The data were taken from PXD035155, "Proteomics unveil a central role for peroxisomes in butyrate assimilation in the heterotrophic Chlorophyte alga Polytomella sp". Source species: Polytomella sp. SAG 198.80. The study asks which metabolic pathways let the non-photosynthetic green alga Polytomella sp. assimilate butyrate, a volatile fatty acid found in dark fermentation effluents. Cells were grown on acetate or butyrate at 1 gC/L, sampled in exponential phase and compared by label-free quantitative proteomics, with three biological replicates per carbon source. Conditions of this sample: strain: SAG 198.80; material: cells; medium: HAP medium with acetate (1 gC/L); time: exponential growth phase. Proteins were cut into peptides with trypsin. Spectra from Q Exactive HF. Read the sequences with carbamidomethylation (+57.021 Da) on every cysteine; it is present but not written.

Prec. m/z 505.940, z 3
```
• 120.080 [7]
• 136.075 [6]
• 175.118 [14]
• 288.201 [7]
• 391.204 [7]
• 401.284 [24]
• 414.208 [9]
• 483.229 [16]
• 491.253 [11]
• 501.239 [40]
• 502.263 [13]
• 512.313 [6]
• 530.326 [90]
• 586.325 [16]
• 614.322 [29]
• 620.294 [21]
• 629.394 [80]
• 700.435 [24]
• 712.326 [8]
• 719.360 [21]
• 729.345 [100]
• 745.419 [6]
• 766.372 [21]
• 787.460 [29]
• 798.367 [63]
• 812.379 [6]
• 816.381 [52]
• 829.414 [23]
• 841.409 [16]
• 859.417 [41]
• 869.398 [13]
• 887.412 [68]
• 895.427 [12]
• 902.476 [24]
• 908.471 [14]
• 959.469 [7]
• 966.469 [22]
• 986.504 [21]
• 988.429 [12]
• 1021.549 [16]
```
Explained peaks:
175.118  y1
288.201  y2
401.284  y3
414.208  b3
483.229  b4-H2O
501.239  b4
512.313  y4-H2O
530.326  y4
586.325  a5
614.322  b5
629.394  y5
700.435  y6
712.326  b6-NH3
729.345  b6
787.460  y7
798.367  b7-H2O
816.381  b7
859.417  a8
869.398  b8-H2O
887.412  b8
Sequence: RQESLDSAVELLR (confident)
Elemental formula: C63H110N20O23; Bonds covered: 10 of 12; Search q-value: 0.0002; Source protein: Large ribosomal subunit protein uL4m (PPAR00522_LOCUS1168, A0A7S0UN74); Observed mass: 1514.798 Da; Residues whose order the peaks leave open: R1-E3